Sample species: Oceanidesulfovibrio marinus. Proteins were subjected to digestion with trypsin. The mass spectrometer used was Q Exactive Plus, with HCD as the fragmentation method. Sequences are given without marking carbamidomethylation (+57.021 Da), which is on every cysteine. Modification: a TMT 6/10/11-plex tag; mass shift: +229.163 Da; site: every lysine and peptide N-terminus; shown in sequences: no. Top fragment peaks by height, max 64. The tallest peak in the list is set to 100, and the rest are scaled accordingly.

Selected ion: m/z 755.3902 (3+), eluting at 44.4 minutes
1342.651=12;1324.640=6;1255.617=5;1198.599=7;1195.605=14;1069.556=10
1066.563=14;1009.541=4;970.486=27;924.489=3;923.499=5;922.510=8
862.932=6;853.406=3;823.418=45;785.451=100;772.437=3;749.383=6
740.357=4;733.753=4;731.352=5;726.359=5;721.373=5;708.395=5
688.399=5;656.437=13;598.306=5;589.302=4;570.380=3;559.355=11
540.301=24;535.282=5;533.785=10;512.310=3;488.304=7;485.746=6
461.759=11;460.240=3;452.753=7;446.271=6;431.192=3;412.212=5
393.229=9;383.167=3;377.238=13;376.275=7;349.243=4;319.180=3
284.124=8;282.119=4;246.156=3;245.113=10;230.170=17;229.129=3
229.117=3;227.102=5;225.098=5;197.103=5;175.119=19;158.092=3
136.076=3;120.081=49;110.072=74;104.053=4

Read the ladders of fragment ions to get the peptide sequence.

Since the precursor at m/z 755.3902 has charge 3+, its neutral mass is 2263.149 Da.

The y-ion series, read from the C-terminus, with a start of 19.018 (water plus a proton):
y1 175.119: +156.101 = R
y2 246.156: +71.037 = A
y4 446.271: +200.115 = a gap consistent with L/I + S, or T + V
y5 559.355: +113.084 = L/I
y6 688.399: +129.044 = E
y7 785.451: +97.052 = P
y8 922.510: +137.059 = H
y9 1009.541: +87.031 = S
y10 1066.563: +57.022 = G
y11 1195.605: +129.042 = E
End of the y ladder to MH+: 1068.55 = an unassigned stretch

Stepping through the b ions from the N-terminus, beginning from a proton (1.007):
b1 377.238: +376.231 = F with the terminal +229.16
b2 540.301: +163.063 = Y
b4 708.395: +168.094 = a gap consistent with A + P
b5 823.418: +115.023 = D
b6 970.486: +147.068 = F
b7 1069.556: +99.070 = V
b8 1198.599: +129.043 = E
b9 1255.617: +57.018 = G
b10 1342.651: +87.034 = S

What the steps support is FY[gap 168.094]DFVEGSHPEL[gap 200.115]AR; they leave the rest open. L = Leu or Ile.

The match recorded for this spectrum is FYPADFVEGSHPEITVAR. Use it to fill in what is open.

Gap 168.094 -> PA (168.090)
Gap 200.115 -> TV (200.116)
Peptide mass: 2263.148 Da (calculated).

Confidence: 99%
Labelled peaks:
110.072,immonium H
120.081,immonium F
136.076,immonium Y
158.092,y1-NH3
175.119,y1
197.103,SH-CO internal
225.098,SH internal
227.102,PE internal
229.117,VE internal
229.129,y2-NH3
230.170,whole tag
246.156,y2
282.119,GSH internal
284.124,PAD internal
349.243,a1
377.238,b1
393.229,y7^2
431.192,PADF internal
446.271,y4
452.753,y8-H2O^2
461.759,y8^2
512.310,a2
533.785,y10^2
540.301,b2
559.355,y5
589.302,y11-H2O^2
598.306,y11^2
688.399,y6
708.395,b4
721.373,y13^2
731.352,b11-H2O^2
740.357,b11^2
749.383,prec-H2O^3
785.451,y7
823.418,b5
853.406,b13^2
862.932,y16^2
922.510,y8
970.486,b6
1009.541,y9
1066.563,y10
1069.556,b7
1195.605,y11
1198.599,b8
1255.617,b9
1324.640,b10-H2O
1342.651,b10